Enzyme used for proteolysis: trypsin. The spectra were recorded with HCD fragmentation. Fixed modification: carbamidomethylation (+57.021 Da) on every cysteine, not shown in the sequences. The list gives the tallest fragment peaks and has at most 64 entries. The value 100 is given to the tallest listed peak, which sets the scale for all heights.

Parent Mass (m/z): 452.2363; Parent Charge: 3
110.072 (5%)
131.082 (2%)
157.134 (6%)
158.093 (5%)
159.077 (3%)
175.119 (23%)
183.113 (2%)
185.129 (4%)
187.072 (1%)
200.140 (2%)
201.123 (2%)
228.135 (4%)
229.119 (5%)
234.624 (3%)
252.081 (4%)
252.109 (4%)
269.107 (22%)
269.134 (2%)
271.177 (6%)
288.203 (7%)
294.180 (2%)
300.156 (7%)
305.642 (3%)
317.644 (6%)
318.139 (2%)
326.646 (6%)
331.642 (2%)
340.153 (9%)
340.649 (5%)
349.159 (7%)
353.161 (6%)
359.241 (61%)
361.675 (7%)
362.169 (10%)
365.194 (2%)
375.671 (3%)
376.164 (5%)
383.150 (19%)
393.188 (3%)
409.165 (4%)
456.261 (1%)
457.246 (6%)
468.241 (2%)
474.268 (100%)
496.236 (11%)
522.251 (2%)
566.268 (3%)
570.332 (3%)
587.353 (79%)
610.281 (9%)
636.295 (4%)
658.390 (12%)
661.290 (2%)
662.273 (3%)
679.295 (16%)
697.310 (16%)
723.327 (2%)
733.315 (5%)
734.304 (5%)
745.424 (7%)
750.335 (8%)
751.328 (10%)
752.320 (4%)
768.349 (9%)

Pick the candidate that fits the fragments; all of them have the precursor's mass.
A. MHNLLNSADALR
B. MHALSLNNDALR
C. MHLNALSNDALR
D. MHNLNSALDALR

D: MHNLNSALDALR. In terms of matched b and y ions, the counts are 7 for A, 5 for B, 6 for C and 16 for D.

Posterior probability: 99%
Peak labels: [(474.268, "y4"), (587.353, "y5"), (359.241, "y3"), (175.119, "y1"), (269.107, "b2"), (383.150, "b3"), (697.310, "b6"), (679.295, "b6-H2O"), (658.390, "y6"), (496.236, "b4"), (751.328, "b7-NH3"), (768.349, "b7"), (340.153, "b6-H2O++"), (610.281, "b5"), (750.335, "b7-H2O"), (349.159, "b6++"), (300.156, "internal ALD"), (745.424, "y7"), (288.203, "y2"), (271.177, "y2-NH3"), (157.134, "internal AL-CO"), (457.246, "y4-NH3"), (340.649, "b6-NH3++"), (110.072, "imm. H"), (229.119, "internal LD"), (158.093, "y1-NH3"), (376.164, "b7-NH3++"), (185.129, "internal AL"), (252.109, "internal HN"), (228.135, "internal NL"), (159.077, "internal SA"), (305.642, "b5++"), (375.671, "b7-H2O++"), (570.332, "y5-NH3"), (131.082, "internal SA-CO"), (365.194, "internal HNL"), (294.180, "y5++"), (201.123, "internal LD-CO"), (468.241, "a4"), (200.140, "internal NL-CO"), (456.261, "y4-H2O"), (187.072, "internal DA")]